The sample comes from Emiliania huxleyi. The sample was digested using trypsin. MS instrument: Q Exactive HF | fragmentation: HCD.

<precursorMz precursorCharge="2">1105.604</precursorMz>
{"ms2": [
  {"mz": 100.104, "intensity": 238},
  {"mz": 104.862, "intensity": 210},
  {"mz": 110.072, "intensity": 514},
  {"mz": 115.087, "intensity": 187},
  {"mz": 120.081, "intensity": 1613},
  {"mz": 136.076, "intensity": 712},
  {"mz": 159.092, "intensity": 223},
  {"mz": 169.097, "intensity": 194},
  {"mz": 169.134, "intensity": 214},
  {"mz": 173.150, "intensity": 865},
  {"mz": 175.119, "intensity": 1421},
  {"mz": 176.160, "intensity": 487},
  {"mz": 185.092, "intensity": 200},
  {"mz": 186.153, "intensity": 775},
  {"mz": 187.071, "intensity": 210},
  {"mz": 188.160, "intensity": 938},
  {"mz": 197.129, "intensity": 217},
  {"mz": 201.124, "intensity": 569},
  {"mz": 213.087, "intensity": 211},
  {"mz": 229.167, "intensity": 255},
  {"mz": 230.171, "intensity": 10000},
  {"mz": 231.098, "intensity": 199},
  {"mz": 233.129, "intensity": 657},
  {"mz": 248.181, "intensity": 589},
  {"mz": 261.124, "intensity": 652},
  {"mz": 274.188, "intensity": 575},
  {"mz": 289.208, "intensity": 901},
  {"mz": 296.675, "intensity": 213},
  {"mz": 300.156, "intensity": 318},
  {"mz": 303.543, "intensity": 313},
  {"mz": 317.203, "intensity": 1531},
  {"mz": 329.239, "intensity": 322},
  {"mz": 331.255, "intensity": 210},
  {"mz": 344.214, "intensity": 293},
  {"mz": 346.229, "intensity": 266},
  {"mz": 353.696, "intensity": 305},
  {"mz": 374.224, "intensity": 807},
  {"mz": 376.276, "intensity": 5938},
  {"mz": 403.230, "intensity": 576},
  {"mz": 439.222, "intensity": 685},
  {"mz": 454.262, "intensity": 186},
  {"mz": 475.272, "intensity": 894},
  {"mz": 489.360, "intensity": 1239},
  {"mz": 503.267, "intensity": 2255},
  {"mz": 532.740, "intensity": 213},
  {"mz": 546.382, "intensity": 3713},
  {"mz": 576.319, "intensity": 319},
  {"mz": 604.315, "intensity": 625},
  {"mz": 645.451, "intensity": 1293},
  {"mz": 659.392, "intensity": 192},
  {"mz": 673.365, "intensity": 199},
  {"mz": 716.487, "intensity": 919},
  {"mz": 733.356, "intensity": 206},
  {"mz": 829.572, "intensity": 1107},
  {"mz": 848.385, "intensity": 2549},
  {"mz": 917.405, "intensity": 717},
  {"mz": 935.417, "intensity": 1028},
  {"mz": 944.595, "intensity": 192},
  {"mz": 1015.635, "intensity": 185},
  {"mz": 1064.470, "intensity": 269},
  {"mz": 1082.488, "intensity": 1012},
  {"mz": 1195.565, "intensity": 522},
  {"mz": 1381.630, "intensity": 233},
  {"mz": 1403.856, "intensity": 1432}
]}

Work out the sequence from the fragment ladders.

The neutral mass of the precursor (m/z 1105.604, 2+) is 2209.193 Da.

Reading the y ions from the C-terminus, with water plus a proton (19.018) as the start:
y1 376.276: +357.258 = K(+229.16)
y2 489.360: +113.084 = L/I
y3 546.382: +57.022 = G
y4 645.451: +99.069 = V
y5 716.487: +71.036 = A
y6 829.572: +113.085 = L/I
y7 944.595: +115.023 = D
y8 1015.635: +71.040 = A
Between the last y ion and the whole peptide (MH+): 1194.57 = an open gap

With a proton (1.007) as the starting point, the b ladder from the N-terminus reads:
b1 317.203: +316.196 = S with the terminal +229.16
b2 374.224: +57.021 = G
b3 503.267: +129.043 = E
b4 604.315: +101.048 = T
b5 733.356: +129.041 = E
b6 848.385: +115.029 = D
b7 935.417: +87.032 = S
b8 1082.488: +147.071 = F
b9 1195.565: +113.077 = L/I
b(n) 1381.630: +186.065 = a gap consistent with W, or A + D, or E + G

Record: peptide [+229.1629]-SGETEDSFIADLAVGLK[+229.1629], matched; mass 2209.188 Da, calculated. These steps cannot tell L from I.

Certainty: secure, 99%
Matched peaks:
ion	m/z
tag ion	230.17
y(1)	376.28
y(3)	546.38
b(6)	848.39
b(3)	503.27
imm(F)	120.08
b(1)	317.20
y(4)	645.45
y(2)	489.36
y(6)	829.57
b(7)	935.42
b(8)	1082.49
y(5)	716.49
a(1)	289.21
a(3)	475.27
b(2)	374.22
b(7)-H2O	917.41
b(4)	604.32
b(9)	1195.57
a(4)	576.32
int IAD	300.16
b(8)-H2O	1064.47
a(2)	346.23
b(11)	1381.63
int ET-H2O	213.09
int GE	187.07
b(5)	733.36
int ET	231.10
y(7)	944.60
y(8)	1015.64